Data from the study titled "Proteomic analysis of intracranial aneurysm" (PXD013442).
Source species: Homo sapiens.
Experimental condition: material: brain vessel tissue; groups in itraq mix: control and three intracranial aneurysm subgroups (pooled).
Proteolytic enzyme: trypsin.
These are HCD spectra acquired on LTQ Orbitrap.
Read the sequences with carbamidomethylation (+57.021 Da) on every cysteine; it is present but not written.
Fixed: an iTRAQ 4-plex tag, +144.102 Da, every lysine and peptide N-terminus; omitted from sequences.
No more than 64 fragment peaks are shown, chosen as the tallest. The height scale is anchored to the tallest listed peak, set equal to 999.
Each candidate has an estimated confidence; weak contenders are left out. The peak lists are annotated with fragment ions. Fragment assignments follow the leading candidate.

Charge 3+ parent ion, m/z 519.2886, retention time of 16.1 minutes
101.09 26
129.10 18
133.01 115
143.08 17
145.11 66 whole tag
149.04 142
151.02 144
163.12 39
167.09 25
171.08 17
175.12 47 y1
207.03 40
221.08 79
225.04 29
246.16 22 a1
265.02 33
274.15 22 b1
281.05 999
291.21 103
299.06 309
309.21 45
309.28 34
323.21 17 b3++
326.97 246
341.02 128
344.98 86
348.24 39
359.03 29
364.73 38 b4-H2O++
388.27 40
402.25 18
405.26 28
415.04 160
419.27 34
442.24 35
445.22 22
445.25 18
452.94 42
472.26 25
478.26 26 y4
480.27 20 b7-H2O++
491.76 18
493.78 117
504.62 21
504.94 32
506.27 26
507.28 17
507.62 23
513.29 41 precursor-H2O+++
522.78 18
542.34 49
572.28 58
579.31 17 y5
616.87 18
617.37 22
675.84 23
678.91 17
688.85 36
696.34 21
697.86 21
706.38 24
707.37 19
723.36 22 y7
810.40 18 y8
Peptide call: EKVTSGSTTTTR (90%)
Mods: only the fixed ones
Chemical formula: C58[13C]6H114N18[15N]2O24
Matched intensity: 9%
Backbone bonds with an ion: 7 of 11
Protein: Fibrinogen alpha chain (FGA, P02671)
Position in protein: 447-458
Observed mass: 1554.844 Da